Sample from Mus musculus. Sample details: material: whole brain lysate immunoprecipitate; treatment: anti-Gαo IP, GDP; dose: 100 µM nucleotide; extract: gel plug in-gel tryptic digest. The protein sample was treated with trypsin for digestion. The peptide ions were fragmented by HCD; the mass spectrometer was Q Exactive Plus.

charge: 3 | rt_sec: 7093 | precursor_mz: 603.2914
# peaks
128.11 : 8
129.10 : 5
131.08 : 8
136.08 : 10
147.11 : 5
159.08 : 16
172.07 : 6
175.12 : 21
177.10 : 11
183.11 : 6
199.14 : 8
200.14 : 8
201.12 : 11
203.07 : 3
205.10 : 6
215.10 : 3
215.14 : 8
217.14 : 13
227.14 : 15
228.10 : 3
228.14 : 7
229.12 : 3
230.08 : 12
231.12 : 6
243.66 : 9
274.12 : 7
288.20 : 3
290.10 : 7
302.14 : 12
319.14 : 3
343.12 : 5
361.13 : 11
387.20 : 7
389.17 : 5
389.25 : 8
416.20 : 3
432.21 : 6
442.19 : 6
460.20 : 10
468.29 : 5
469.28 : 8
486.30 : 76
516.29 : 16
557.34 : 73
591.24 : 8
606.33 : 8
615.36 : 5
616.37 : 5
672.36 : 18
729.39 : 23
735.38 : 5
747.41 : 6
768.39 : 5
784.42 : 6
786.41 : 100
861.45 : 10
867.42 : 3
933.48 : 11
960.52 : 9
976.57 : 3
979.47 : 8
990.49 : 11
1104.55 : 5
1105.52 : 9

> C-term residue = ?
Arginine (R)

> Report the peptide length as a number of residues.
The peptide is 18 residues long.

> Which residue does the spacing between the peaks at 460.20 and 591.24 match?
The gap amounts to 131.04; the matching residue is methionine (M) at residue mass 131.04.

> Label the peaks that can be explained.
y1 +R 175.12 | y2 +L 288.20 | y3 +T 389.25 | y4 +P 486.30 | y4^2 243.66 | y5 +A 557.34 | y6 +D 672.36 | y7 +G 729.39 | y8 +G 786.41 | y9 +F 933.48 | y10 +G 990.49 | y11 +N 1104.55 | b2 +AS 159.08 | b4 +SD 361.13 | b5 +V 460.20 | b6 +M 591.24 | y4-H2O 468.29 | y4-NH3 469.28 | y8-H2O 768.39 | b3-H2O 228.10 | b4-H2O 343.12 | b5-H2O 442.19 | a2 131.08 | a5 432.21 | internal-NG 172.07 | internal-GF-CO 177.10 | internal-LN-CO 200.14 | internal-SD 203.07 | internal-GF 205.10 | internal-DV 215.10 | internal-TL 215.14 | internal-LN 228.14 | internal-GGD 230.08 | internal-VM 231.12 | internal-SSD 290.10 | internal-SDV 302.14 | internal-NGF 319.14 | internal-SSDV 389.17 | internal-MLNG 416.20

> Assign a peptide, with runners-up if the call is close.
ASSDVMLNGFGGDAPTLR - 0.99

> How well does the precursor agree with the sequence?
The calculated value is m/z 603.2930, and the resulting error is -2.6 ppm.